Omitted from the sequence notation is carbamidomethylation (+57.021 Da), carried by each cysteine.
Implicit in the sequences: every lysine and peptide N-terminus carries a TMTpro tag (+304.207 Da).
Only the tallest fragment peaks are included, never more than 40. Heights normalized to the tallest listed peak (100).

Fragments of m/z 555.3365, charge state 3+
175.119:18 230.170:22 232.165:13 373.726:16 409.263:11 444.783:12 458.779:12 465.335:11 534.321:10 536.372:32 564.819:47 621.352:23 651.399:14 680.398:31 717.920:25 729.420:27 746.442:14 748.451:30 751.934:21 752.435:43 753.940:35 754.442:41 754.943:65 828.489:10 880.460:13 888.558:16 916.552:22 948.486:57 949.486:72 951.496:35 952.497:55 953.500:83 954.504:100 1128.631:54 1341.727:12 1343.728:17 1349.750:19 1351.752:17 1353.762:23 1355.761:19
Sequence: no peptide assigned
Measured neutral mass: 1662.988 Da

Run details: Species sampled: Homo sapiens. The peptides come from proteins digested with trypsin. Spectra from Orbitrap Exploris 480, fragmentation method HCD.